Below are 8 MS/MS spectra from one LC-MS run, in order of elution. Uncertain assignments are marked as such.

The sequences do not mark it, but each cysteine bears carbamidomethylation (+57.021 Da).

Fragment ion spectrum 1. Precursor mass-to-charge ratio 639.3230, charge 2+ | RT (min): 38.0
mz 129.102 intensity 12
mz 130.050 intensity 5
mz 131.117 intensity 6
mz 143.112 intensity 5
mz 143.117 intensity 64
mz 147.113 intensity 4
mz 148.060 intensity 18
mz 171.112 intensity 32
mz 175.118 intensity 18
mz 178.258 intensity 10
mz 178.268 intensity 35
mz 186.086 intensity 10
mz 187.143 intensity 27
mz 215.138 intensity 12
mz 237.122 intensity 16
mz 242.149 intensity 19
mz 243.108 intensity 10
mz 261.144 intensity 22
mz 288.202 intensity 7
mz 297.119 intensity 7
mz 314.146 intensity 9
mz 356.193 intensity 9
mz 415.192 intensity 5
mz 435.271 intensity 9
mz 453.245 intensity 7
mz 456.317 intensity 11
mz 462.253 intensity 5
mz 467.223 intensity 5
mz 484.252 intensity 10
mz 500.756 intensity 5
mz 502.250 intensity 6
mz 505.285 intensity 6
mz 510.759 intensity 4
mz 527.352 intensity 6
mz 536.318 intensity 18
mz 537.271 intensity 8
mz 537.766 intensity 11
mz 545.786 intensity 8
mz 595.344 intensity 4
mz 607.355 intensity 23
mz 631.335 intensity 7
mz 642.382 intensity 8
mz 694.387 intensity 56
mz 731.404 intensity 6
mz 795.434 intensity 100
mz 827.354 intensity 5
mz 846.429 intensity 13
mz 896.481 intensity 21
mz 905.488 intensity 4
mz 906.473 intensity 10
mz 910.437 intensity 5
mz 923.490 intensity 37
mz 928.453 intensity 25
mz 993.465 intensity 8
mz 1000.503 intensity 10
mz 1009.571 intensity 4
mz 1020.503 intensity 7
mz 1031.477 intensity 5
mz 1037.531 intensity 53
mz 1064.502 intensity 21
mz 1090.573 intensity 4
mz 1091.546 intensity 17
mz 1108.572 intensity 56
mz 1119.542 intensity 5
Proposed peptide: KITITDCGQLE, 0.90
Chemical formula: C53H92N14O20S | Calculated monoisotopic mass: 1276.6333 Da | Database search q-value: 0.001 | Protein match: Peptidyl-prolyl cis-trans isomerase (A0A096ND49)
Fragment assignments:
mz,ion
148.06,y1
261.14,y2
456.32,b4
130.05,y1-H2O

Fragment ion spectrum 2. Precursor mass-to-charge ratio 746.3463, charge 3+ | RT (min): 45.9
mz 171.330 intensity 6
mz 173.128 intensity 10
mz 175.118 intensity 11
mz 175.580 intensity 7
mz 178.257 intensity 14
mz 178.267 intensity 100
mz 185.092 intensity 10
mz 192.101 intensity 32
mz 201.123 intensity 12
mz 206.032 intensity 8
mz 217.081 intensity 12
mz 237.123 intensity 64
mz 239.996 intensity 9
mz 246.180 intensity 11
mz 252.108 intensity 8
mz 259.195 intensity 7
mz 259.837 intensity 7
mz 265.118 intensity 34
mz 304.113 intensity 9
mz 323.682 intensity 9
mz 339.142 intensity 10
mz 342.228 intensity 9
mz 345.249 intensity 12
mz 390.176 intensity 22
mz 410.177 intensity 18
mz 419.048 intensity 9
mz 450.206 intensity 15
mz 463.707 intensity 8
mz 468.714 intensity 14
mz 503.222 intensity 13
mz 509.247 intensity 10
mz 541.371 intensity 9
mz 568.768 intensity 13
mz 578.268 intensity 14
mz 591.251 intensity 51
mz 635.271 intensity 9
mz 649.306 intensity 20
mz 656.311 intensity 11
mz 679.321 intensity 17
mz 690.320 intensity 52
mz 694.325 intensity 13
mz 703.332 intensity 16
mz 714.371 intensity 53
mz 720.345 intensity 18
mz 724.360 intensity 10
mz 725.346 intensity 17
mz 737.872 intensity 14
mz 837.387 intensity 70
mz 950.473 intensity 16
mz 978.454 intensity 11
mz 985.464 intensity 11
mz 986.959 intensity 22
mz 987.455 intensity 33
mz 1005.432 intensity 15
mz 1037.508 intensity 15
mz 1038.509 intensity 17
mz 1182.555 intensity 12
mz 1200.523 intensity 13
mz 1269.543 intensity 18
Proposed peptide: YTPSGHAGAAASESLFVSNHAY, 0.90
Chemical formula: C99H141N27O33 | Calculated monoisotopic mass: 2236.0185 Da | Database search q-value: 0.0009
Fragment assignments:
mz,ion
390.18,y3
591.25,y5
690.32,y6
837.39,y7
950.47,y8
1037.51,y9
986.96,y20++
265.12,b2
1200.52,b13
978.45,y20-NH3++
1269.54,b14-H2O
237.12,a2
304.11,internal-SES
339.14,internal-SNH
410.18,internal-SNHA
450.21,internal-PSGHA
987.46,y20++ isotope
1038.51,y9 isotope

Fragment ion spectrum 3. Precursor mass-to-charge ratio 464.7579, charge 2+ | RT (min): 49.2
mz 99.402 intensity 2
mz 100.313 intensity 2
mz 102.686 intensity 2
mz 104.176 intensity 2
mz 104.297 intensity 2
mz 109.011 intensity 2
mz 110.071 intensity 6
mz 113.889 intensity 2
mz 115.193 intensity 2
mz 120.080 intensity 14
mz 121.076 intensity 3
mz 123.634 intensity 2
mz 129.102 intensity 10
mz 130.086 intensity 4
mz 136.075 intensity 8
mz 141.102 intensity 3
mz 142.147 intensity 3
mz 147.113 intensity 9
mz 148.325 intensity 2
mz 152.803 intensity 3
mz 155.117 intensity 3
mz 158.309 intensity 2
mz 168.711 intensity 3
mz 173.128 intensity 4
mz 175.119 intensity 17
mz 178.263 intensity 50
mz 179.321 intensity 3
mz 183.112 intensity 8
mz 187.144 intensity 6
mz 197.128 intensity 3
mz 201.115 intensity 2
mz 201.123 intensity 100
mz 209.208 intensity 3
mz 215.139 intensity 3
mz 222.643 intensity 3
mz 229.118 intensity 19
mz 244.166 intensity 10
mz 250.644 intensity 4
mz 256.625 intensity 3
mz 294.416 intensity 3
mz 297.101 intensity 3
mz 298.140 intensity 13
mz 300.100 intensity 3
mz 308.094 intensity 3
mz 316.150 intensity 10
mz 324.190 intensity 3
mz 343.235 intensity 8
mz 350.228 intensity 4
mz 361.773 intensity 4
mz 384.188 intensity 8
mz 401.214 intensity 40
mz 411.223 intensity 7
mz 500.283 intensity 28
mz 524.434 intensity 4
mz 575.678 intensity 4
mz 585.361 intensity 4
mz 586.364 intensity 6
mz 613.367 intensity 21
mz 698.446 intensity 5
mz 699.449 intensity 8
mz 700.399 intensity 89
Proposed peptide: DLSLVPER, 0.99
Chemical formula: C40H69N11O14 | Calculated monoisotopic mass: 927.5025 Da | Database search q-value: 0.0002 | Protein match: Tubulin-specific chaperone C (TBCC, A0A096MKM5)
Fragment assignments:
mz,ion
175.12,y1
401.21,y3
500.28,y4
250.64,y4++
613.37,y5
700.40,y6
229.12,b2
316.15,b3
384.19,y3-NH3
298.14,b3-H2O
411.22,b4-H2O
201.12,a2
197.13,internal-VP

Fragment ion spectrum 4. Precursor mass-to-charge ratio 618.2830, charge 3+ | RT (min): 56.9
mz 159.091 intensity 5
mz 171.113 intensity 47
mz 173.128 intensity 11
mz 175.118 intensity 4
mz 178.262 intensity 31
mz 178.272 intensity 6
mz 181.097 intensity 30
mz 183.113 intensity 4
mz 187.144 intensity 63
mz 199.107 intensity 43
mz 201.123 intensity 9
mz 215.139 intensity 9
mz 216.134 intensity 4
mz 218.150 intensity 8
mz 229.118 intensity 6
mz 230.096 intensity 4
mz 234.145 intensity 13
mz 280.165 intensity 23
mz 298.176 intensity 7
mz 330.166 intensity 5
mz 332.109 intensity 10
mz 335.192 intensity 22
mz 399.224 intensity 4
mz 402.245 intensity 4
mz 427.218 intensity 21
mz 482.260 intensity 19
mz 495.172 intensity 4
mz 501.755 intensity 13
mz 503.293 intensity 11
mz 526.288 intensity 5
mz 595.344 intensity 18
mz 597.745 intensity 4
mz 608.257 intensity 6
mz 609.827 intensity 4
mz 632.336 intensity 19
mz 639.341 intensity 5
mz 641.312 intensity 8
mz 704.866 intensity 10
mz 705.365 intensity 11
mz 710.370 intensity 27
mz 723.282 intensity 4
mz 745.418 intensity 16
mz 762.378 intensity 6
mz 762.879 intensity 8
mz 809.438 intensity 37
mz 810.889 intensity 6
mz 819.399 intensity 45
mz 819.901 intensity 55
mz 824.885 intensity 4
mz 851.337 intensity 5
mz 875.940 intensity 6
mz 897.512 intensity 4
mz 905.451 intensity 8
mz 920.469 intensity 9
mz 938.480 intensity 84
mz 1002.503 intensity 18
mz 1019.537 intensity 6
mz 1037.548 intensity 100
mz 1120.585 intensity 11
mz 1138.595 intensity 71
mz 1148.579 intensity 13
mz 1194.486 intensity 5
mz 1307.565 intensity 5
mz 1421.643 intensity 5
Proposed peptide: TDDYLDQPCLETINR, 0.90
Chemical formula: C77H121N21O30S | Calculated monoisotopic mass: 1851.8309 Da | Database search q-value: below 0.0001 | Protein match: Rab GDP dissociation inhibitor (GDI1, A0A2I3NBC2)
Fragment assignments:
mz,ion
175.12,y1
402.25,y3
503.29,y4
632.34,y5
745.42,y6
905.45,y7
1002.50,y8
501.76,y8++
332.11,b3
495.17,b4
608.26,b5
723.28,b6
851.34,b7

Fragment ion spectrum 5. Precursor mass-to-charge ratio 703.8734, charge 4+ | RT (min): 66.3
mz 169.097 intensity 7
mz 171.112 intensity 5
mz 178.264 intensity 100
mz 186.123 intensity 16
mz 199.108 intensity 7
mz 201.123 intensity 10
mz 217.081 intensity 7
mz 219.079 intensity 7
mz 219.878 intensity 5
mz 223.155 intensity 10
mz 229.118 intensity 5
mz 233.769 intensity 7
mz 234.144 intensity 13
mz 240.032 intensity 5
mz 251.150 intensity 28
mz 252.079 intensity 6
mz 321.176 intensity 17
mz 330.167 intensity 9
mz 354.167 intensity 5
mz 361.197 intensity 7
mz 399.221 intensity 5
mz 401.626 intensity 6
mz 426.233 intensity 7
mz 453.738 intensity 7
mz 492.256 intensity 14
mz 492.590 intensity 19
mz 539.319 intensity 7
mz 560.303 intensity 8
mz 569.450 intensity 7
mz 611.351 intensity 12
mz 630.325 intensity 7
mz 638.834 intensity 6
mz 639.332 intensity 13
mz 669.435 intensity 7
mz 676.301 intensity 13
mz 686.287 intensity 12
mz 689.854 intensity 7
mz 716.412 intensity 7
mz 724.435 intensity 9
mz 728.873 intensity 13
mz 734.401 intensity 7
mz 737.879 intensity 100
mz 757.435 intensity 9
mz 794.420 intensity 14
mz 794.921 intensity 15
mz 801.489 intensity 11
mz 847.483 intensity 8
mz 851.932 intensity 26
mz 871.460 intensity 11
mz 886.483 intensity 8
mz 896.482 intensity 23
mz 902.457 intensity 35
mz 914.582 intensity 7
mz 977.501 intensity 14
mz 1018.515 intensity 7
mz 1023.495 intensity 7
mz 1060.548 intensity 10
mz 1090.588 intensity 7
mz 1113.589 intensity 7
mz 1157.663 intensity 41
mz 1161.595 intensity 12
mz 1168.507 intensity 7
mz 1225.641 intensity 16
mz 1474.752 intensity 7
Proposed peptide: GKPSVAALGDLTDLPTYEHIQTALSSK, 0.99
Chemical formula: C124H202N32O42 | Calculated monoisotopic mass: 2811.4654 Da | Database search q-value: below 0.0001 | Protein match: Mitochondrial-processing peptidase subunit alpha (PMPCA, A0A096NRS5)
Fragment assignments:
mz,ion
234.14,y2
321.18,y3
734.40,y7
847.48,y8
1113.59,y10
638.83,y11++
1474.75,y13
737.88,y13++
492.26,y13+++
794.42,y14++
851.93,y15++
902.46,y16++
186.12,b2
611.35,b7
724.44,b8
896.48,b10
1225.64,b13
728.87,y13-H2O++
169.10,b2-NH3
171.11,internal-VA
199.11,internal-PT
201.12,internal-LS
217.08,internal-TD
223.16,internal-HI-CO
229.12,internal-DL
251.15,internal-HI
330.17,internal-DLT
399.22,internal-LGDL
426.23,internal-PSVAA
539.32,internal-PSVAAL
492.59,y13+++ isotope
794.92,y14++ isotope

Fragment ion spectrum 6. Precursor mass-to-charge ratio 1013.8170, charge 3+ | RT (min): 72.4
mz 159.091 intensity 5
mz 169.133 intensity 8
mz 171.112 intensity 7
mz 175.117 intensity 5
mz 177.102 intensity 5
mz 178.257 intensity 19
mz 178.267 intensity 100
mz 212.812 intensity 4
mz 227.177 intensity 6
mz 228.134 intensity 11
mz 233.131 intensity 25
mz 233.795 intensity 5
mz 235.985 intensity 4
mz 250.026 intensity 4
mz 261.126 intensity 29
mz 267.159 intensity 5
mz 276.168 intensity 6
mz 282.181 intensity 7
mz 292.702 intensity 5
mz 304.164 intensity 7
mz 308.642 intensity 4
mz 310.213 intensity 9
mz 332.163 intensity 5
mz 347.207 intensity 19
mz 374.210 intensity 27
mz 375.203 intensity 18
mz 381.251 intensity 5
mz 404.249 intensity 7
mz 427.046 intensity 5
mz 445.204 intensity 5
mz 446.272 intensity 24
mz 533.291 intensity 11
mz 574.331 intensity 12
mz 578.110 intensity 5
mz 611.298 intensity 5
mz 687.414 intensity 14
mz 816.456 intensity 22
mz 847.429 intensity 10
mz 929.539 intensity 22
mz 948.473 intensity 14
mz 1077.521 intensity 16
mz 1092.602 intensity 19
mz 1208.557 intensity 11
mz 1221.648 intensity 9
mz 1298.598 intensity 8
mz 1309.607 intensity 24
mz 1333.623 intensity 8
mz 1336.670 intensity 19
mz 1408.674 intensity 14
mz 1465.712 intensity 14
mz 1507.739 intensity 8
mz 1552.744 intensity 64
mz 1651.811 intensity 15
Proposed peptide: M[+15.9949]LLADQGQSWKEEVVTMETWQEGSLK, 0.90
Chemical formula: C132H207N33O45S2 | Calculated monoisotopic mass: 3038.4365 Da | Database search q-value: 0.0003
Fragment assignments:
mz,ion
404.25,y4
533.29,y5
847.43,y7
948.47,y8
1077.52,y9
1208.56,y10
1309.61,y11
1408.67,y12
1507.74,y13
1333.62,y23++
261.13,b2
374.21,b3
310.21,b3-CH4SO
381.25,b4-CH4SO
233.13,a2
332.16,internal-VTM
159.09,imm W
Further peaks fit a co-eluting peptide: AVGFVSEDEYLEIQGITR/2 at m/z 1013.51, with b2 171.11, y1 175.12, b3 228.13, y2 276.17, b4 375.20, y4 446.27, y5 574.33, y6 687.41, y7 816.46, y8 929.54, y9 1092.60, y10 1221.65, y11 1336.67, y12 1465.71, y13 1552.74, y14 1651.81

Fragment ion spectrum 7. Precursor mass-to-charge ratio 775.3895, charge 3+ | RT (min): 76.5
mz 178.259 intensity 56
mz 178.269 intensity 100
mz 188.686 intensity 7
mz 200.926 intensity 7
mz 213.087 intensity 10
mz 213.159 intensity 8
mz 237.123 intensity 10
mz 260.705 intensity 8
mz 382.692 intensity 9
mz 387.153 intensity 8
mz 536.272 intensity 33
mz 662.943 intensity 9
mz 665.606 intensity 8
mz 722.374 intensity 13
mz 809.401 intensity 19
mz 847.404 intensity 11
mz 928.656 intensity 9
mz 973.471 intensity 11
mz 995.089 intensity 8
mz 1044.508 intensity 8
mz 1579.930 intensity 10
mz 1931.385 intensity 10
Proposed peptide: LVVDLTDVDPDVAYSSVPYEK, 0.60
Fragment assignments:
mz,ion
536.27,y4
722.37,y6
809.40,y7
213.16,b2

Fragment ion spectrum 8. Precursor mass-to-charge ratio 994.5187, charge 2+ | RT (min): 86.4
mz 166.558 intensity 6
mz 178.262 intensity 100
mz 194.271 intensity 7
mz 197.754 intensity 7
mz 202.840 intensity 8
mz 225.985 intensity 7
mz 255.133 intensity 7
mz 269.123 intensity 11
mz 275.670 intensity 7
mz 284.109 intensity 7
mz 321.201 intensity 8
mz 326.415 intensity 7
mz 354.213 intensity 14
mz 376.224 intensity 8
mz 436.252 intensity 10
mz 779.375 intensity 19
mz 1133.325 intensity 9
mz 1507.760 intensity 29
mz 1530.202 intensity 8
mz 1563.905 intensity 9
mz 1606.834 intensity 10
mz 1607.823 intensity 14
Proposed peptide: GPNIVGPYGLLQPFADAMK, 0.60
Fragment assignments:
mz,ion
779.38,y7
1507.76,y14
1606.83,y15
269.12,b3

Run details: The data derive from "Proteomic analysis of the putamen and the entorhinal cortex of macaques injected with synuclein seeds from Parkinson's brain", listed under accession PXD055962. Recorded for this sample: organism: Papio (baboon). Protease used: trypsin. The instrument in this experiment was Orbitrap Fusion Lumos; ions were fragmented by HCD.